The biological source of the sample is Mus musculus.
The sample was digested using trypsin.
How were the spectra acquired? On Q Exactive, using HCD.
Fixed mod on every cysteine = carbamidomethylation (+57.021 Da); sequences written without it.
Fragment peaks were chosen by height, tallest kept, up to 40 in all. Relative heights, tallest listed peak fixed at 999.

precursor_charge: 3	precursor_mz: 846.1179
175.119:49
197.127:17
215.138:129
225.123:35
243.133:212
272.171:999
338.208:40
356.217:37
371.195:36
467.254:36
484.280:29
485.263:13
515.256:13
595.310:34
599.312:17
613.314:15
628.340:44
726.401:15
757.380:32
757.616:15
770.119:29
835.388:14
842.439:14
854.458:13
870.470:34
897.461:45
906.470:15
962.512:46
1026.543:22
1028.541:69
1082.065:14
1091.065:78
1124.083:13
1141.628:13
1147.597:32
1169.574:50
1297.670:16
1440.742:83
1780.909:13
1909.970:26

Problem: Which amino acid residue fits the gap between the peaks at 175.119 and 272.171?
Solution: They sit 97.052 apart, and that matches proline (P) (residue mass 97.053).

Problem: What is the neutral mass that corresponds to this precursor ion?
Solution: Computed: 2535.332 Da. Method: (m/z − 1.00728) × 3.

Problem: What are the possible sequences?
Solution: ELIEQLQNKPSDLGTK[+114.0429]LQDPR (99%)

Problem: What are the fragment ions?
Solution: 175.119 [y1] | 272.171 [y2] | 515.256 [y4] | 628.340 [y5] | 870.470 [y6] | 1028.541 [y8] | 1141.628 [y9] | 1440.742 [y12] | 962.512 [y16++] | 1026.543 [y17++] | 1091.065 [y18++] | 1147.597 [y19++] | 243.133 [b2] | 356.217 [b3] | 485.263 [b4] | 613.314 [b5] | 726.401 [b6] | 854.458 [b7] | 897.461 [y15-NH3++] | 1082.065 [y18-H2O++] | 225.123 [b2-H2O] | 338.208 [b3-H2O] | 467.254 [b4-H2O] | 595.310 [b5-H2O] | 1124.083 [b19-H2O++] | 215.138 [a2] | 599.312 [K[+114.0429]LQD internal]

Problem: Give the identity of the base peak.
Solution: m/z 272.171 is assigned as y2, that is, the last 2 residues (PR), charge 1+.